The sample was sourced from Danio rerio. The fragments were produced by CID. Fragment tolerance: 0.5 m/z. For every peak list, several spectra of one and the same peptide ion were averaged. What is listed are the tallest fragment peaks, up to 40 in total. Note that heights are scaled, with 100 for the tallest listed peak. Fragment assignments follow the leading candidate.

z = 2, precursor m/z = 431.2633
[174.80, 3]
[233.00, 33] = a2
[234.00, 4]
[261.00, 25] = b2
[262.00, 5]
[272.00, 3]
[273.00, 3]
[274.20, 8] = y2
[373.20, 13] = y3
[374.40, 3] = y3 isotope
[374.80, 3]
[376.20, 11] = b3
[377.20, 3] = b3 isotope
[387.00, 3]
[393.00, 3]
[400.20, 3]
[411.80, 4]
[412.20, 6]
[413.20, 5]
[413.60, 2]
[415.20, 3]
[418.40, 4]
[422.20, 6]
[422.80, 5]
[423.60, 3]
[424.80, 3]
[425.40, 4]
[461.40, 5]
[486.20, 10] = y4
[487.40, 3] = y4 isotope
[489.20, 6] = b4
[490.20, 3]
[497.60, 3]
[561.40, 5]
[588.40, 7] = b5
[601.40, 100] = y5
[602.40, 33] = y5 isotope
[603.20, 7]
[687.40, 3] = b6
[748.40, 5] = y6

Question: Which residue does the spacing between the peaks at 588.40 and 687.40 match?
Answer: The peaks are 99.00 apart, matching valine (V) with residue mass 99.07.

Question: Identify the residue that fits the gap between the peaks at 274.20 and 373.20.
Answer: It works out to 99.00, which fits valine (V) (residue mass 99.07).

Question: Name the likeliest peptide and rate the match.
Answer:
  LFDLVVR (prob. 99%)

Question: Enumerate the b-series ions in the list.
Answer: b2, b3, b4, b5 and b6.

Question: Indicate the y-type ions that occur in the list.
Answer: y2, y3, y4, y5 and y6.